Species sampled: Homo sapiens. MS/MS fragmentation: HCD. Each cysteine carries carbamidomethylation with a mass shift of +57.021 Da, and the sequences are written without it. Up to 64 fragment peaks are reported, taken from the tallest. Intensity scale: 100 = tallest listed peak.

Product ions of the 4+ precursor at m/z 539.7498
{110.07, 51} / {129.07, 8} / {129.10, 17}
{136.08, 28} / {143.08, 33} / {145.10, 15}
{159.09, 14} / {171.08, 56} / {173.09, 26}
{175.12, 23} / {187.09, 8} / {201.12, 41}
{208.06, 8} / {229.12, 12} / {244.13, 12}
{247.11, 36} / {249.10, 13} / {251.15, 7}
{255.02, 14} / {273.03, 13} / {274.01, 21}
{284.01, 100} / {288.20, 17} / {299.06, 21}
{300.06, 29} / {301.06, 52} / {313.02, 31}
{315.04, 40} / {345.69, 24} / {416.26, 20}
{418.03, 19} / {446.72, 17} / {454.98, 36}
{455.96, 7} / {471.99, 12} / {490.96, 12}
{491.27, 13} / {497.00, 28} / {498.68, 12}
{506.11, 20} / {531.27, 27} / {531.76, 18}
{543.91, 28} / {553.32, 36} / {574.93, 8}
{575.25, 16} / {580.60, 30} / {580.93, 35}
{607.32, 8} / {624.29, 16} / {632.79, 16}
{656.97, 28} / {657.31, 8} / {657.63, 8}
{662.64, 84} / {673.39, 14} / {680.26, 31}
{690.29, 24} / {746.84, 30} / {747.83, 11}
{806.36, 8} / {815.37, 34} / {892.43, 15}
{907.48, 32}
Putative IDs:
- [+42.0106]-QDLQHLDNEESDHHQLR (0.99)
Mods: acetylation on the N-terminus; Chemical formula: C88H134N30O34; Calculated monoisotopic mass: 2154.9679 Da; Share of listed intensity explained: 33%; Cleavages seen: 11 of 16; From protein: Asialoglycoprotein receptor 1 (ASGR1, P07306); Location: 6-22; Protein's organism: Homo sapiens; Observed mass: 2154.970 Da; Stretches of unproven order: L3-Q4, D7-E10, S11-D12
Peaks accounted for: [(110.07, "imm(H)"), (143.08, "a1"), (171.08, "b1"), (175.12, "y1"), (288.20, "y2"), (345.69, "y5++"), (416.26, "y3"), (446.72, "y7++"), (543.91, "y13+++"), (553.32, "y4"), (624.29, "y15+++"), (662.64, "y16+++"), (690.29, "y11++"), (746.84, "y12++"), (806.36, "y13-H2O++"), (815.37, "y13++")]